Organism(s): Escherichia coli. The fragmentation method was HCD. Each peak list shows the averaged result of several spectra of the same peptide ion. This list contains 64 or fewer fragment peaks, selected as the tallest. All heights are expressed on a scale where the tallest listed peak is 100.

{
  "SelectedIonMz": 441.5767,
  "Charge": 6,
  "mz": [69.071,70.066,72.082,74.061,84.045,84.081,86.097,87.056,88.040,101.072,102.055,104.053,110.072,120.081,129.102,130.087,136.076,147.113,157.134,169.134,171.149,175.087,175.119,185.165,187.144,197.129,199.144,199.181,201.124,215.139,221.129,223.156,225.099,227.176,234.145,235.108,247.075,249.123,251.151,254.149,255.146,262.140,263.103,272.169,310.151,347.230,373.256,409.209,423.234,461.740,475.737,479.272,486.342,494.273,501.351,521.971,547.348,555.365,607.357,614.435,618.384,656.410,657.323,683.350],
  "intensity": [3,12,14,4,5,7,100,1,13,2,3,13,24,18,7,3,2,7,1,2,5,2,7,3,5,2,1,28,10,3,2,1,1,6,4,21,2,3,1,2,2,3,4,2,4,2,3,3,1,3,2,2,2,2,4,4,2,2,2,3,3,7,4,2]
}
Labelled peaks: P immonium 70.066; V immonium 72.082; y1²⁺ 74.061; E-H2O immonium 84.045; K-NH3 immonium 84.081; L/I immonium 86.097; D immonium 88.040; E immonium 102.055; M immonium 104.053; H immonium 110.072; y1-H2O 129.102; y1-NH3 130.087; y1 147.113; internal VV-CO 171.149; internal VV 199.144; internal HI-CO 223.156; internal SH 225.099; internal MD 247.075; internal HI 251.151; b3 310.151; b4 423.234; b5 494.273; y4 501.351; y13³⁺ 521.971; b6 607.357; y5 614.435
Candidate sequences:
1. TAHIALMDIDPTRLEESHIVVRK (prob. 0.90)
PTMs: none; Formula: C115H194N34O35S; Monoisotopic mass: 2643.4167 Da; Taxon: Escherichia coli; Residues whose order the peaks leave open: T1-H3, M7-D10, P11-H18, V20-R22